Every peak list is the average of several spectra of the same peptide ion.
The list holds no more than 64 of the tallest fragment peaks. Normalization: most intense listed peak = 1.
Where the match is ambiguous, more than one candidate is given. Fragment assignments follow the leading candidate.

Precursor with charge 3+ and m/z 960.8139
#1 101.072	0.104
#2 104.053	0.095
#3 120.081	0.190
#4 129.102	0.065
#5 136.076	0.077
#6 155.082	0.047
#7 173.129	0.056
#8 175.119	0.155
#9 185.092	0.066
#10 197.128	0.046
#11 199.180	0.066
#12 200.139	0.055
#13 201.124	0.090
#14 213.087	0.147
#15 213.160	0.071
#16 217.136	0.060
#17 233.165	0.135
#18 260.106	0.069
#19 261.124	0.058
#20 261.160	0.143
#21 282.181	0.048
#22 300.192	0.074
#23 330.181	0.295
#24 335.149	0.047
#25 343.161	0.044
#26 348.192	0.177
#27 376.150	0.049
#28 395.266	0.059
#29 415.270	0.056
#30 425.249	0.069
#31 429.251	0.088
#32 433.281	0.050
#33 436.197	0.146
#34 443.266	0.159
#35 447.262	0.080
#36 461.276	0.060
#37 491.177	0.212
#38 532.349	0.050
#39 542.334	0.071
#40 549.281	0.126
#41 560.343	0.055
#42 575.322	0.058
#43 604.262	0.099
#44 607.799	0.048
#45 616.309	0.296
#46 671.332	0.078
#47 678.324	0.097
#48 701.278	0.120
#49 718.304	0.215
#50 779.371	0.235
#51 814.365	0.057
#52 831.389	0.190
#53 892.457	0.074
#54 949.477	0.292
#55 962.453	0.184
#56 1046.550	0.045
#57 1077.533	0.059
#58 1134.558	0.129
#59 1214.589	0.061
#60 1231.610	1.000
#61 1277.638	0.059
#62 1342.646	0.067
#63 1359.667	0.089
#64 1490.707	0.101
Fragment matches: 101.072 (imm Q); 104.053 (imm M); 120.081 (imm F); 136.076 (imm Y); 155.082 (internal-PG); 173.129 (internal-SI-CO); 175.119 (y1); 185.092 (internal-PD-CO); 197.128 (internal-VP); 201.124 (internal-SI); 213.087 (internal-PD); 213.160 (internal-IV); 233.165 (a2); 260.106 (internal-MQ); 261.160 (b2); 282.181 (internal-SIV-H2O); 300.192 (internal-SIV); 330.181 (b3-H2O); 335.149 (y2); 343.161 (internal-DLN); 348.192 (b3); 376.150 (internal-PDY); 433.281 (a4); 436.197 (y3); 443.266 (b4-H2O); 447.262 (internal-FSIV); 461.276 (b4); 491.177 (internal-PDYD); 532.349 (a5); 542.334 (b5-H2O); 549.281 (y4); 560.343 (b5); 604.262 (internal-PDYDL); 607.799 (y11-NH3(2+)); 616.309 (y11(2+)); 671.332 (y12-H2O(2+)); 678.324 (y5); 718.304 (internal-PDYDLN); 779.371 (y6); 892.457 (y7); 949.477 (y8); 1077.533 (y9); 1134.558 (y10); 1214.589 (y11-NH3); 1231.610 (y11); 1277.638 (b11); 1342.646 (y12-NH3); 1359.667 (y12); 1490.707 (y13)
Candidate: LFSIVPDYDLNIMQPGQGLTEITC(+57.02)R (very strong)
Mods: carbamidomethylation on C24
Chemical formula: C127H202N32O40S2
Explained intensity: 84%
Cleavages seen: 18 of 24
Protein match: UDP-N-acetylglucosamine 2-epimerase (wecB, P27828)
Location: 49-73
Taxon: Escherichia coli
Residues the ladder does not order: L1-F2, P6-N11

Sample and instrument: The sample originates from Escherichia coli. Frag. method: HCD.